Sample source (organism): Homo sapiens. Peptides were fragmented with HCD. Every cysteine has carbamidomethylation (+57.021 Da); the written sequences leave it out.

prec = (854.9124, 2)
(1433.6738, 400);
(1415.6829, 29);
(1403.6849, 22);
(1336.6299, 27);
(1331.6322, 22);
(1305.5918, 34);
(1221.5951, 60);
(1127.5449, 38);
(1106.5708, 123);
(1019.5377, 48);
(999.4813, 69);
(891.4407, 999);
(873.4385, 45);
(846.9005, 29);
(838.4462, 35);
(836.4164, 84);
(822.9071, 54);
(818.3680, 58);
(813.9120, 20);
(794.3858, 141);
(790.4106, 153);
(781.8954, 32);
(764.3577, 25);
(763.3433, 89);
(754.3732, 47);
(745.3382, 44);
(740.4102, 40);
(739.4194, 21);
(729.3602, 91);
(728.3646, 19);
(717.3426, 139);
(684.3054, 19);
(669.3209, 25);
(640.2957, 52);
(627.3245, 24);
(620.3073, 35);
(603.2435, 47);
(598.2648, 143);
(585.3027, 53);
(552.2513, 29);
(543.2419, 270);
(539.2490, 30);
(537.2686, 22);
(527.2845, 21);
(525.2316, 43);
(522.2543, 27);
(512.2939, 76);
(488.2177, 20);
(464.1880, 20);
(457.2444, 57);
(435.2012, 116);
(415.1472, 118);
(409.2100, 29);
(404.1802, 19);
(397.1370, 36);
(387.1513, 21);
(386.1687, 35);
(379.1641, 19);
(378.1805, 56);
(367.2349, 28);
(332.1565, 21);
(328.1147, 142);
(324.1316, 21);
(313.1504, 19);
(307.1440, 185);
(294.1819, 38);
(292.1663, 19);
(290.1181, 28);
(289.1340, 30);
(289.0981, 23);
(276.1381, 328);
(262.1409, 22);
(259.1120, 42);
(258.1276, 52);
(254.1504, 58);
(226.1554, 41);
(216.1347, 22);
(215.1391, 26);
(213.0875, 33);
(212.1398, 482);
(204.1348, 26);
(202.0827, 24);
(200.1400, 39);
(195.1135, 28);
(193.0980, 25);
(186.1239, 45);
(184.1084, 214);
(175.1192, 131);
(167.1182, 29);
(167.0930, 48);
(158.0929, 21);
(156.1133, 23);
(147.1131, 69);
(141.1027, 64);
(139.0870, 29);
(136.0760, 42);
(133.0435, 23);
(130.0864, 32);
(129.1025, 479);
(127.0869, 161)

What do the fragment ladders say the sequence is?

From precursor m/z 854.9124 and charge 2+, the neutral mass comes to 1707.810 Da.

For the y series, read from the C-terminus and start from water plus a proton (19.018):
y1 147.1131: +128.0953 = K
y2 307.1440: +160.0309 = C(+57.02)
y3 378.1805: +71.0365 = A
y4 435.2012: +57.0207 = G
y5 598.2648: +163.0636 = Y
y7 794.3858: +196.1210 = perhaps P + V (order unknown)
y8 891.4407: +97.0549 = P
y9 1019.5377: +128.0970 = K
y10 1106.5708: +87.0331 = S
y11 1221.5951: +115.0243 = D
y12 1336.6299: +115.0348 = D
y13 1433.6738: +97.0439 = P
Gap from the last y ion to MH+: 275.14 = perhaps F + K, or F + Q, or K + M(+15.99) (order unknown)

Take a proton (1.007) as the start and read the b series from the N-terminus:
b2 276.1381: +275.1308 = perhaps F + Q, or K + M(+15.99) (order unknown)
b4 488.2177: +212.0796 = perhaps D + P (order unknown)
b5 603.2435: +115.0258 = D
b7 818.3680: +215.1245 = perhaps K + S (order unknown)
b? 1331.6322: +513.2642 = a stretch that the mass alone does not identify
Step from the final b ion to the whole peptide (MH+ - H2O): 359.17 = a stretch that the mass alone does not identify

Combined: (275.1308 Da)PDDSKP(196.1210 Da)YGACK. These steps give only the mass of each gap.

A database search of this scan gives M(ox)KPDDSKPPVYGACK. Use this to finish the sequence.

- M(ox)K: calculated 275.130, observed 275.1308
- PV: calculated 196.121, observed 196.1210
Calculated mass 1707.796 Da; observed 1707.810 Da.

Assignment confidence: 99%
Ions assigned:
129.1025,y1-H2O
130.0864,y1-NH3
133.0435,immonium C(cam)
136.0760,immonium Y
147.1131,y1
167.1182,int. PP-CO
195.1135,int. PP
212.1398,b2-CH4SO
213.0875,int. PD
216.1347,int. SK
226.1554,int. KP
258.1276,b2-H2O
259.1120,b2-NH3
276.1381,b2
289.0981,int. GAC
289.1340,y2-H2O
290.1181,y2-NH3
294.1819,int. PPV
307.1440,y2
328.1147,int. PDD
378.1805,y3
415.1472,int. PDDS
435.2012,y4
457.2444,int. PPVY
488.2177,b4
539.2490,b5-CH4SO
543.2419,int. PDDSK
585.3027,int. PPVYGA
598.2648,y5
603.2435,b5
640.2957,int. PDDSKP
717.3426,y13^2+
754.3732,b7-CH4SO
794.3858,y7
818.3680,b7
822.9071,p-CH4SO^2+
891.4407,y8
1019.5377,y9
1106.5708,y10
1221.5951,y11
1331.6322,b12
1336.6299,y12
1433.6738,y13